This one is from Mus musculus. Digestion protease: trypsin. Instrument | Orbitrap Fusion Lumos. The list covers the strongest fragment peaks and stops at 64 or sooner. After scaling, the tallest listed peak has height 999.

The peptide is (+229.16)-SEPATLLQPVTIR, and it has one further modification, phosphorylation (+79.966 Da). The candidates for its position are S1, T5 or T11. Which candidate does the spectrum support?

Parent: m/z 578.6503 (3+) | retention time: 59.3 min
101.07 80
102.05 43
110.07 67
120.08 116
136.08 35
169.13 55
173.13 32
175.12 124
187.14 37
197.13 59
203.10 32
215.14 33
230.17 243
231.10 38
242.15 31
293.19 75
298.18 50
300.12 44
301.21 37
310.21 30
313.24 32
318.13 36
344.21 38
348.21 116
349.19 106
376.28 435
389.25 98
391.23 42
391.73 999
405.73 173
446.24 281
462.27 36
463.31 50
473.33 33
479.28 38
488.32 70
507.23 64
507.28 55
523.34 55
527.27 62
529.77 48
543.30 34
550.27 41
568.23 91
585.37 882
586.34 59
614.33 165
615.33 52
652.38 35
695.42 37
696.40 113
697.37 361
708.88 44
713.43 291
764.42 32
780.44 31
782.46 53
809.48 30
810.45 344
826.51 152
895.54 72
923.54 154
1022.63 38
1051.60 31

When tested against b2 at 446.24, b3 at 543.30 and b4 at 614.33, the placement at T5 holds and the placement at S1 does not. T5 fits y5 at 585.37, y6 at 713.43 and y7 at 826.51; the alternative, T11, fails to. The modified residue is T5: (+229.16)-SEPAT(+79.97)LLQPVTIR.

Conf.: confident
Explained peaks: Q immonium 101.07; E immonium 102.05; PV-CO internal 169.13; y1 175.12; TI-CO internal 187.14; PV internal 197.13; TI internal 215.14; tag ion 230.17; LQ internal 242.15; y5 2+ 293.19; PVT internal 298.18; y6-H2O 2+ 348.21; y3 389.25; b2 446.24; y4 488.32; b3 543.30; y5 585.37; a4 586.34; b4 614.33; y6-H2O 695.42; y6-NH3 696.40; b5-H3PO4 697.37; y6 713.43; y7-NH3 809.48; b6-H3PO4 810.45; y7 826.51; b7-H3PO4 923.54; y9-H3PO4 1022.63; b8-H3PO4 1051.60